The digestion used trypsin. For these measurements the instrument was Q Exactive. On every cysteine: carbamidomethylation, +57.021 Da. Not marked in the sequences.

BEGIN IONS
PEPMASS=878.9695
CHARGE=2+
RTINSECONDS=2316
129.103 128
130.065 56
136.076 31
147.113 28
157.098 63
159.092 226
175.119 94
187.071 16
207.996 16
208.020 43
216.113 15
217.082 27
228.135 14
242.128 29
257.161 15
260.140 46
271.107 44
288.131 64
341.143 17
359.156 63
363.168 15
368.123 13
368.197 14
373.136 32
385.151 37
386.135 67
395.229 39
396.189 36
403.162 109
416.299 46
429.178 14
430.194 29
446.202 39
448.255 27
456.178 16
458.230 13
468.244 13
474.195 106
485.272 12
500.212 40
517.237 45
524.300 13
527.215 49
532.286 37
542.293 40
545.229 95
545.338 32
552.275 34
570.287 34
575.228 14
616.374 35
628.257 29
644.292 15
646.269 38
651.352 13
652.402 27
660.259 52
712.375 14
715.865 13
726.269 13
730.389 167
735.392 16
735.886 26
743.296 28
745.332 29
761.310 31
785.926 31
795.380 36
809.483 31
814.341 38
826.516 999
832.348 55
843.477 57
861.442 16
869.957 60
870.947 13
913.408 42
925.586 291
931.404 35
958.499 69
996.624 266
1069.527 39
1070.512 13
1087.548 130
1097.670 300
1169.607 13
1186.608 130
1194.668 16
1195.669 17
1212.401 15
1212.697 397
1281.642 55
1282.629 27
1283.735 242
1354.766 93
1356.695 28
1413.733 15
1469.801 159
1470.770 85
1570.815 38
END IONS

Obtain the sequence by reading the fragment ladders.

From precursor m/z 878.9695 and charge 2+, the neutral mass comes to 1755.924 Da.

We read the y series from the C-terminus, starting from water plus a proton (19.018):
y1 175.119: +156.101 = R
y3 416.299: +241.180 = a gap (could be K + L/I, in either order)
y4 545.338: +129.039 = E
y5 616.374: +71.036 = A
y7 826.516: +210.142 = a gap (could be L/I + P, in either order)
y8 925.586: +99.070 = V
y9 996.624: +71.038 = A
y10 1097.670: +101.046 = T
y11 1212.697: +115.027 = D
y12 1283.735: +71.038 = A
y13 1354.766: +71.031 = A
y14 1469.801: +115.035 = D
Last y ion to MH+: 287.13 = a gap (could be M + R, or T + W, in either order)

b ions read from the N-terminal end; the starting point is a proton (1.007):
b2 288.131: +287.124 = a gap (could be M + R, or T + W, in either order)
b3 403.162: +115.031 = D
b4 474.195: +71.033 = A
b5 545.229: +71.034 = A
b6 660.259: +115.030 = D
b7 761.310: +101.051 = T
b8 832.348: +71.038 = A
b9 931.404: +99.056 = V

Putting the steps together: [gap 287.124]DAADTAV[gap 210.142]AE[gap 241.180]R. This is not a full sequence.

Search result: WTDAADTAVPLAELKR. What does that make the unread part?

287.124 Da is WT, whose residues add up to 287.127.
210.142 Da is PL, whose residues add up to 210.137.
241.180 Da is LK, whose residues add up to 241.179.
Total: 1755.916 Da calculated, 1755.924 Da from the precursor.

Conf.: 99%
Interpreted peaks:
826.516	y7
1212.697	y11
1097.670	y10
925.586	y8
996.624	y9
1283.735	y12
159.092	immonium W
1469.801	y14
403.162	b3
474.195	b4
545.229	b5
175.119	y1
1354.766	y13
288.131	b2
359.156	internal TDAA
869.957	parent-H2O++
832.348	b8
660.259	b6
416.299	y3
260.140	a2
517.237	a5
913.408	b9-H2O
446.202	a4
814.341	b8-H2O
385.151	b3-H2O
616.374	y5
931.404	b9
545.338	y4
373.136	internal DAAD
785.926	y15++
809.483	y7-NH3
761.310	b7
743.296	b7-H2O
652.402	internal PLAELK
217.082	internal TD
1195.669	y11-NH3
735.392	y14++
1194.668	y11-H2O
187.071	internal DA
Probably co-isolated: GVEGGGLVEDLPTHTFK, 2+, precursor 878.45. Ions: y1 147.113, b2 157.098, y3 395.229, y4 532.286, b7 570.287, y6 730.389, y7 843.477, y8 958.499, y9 1087.548, y10 1186.608, y13 1413.733, y14 1470.770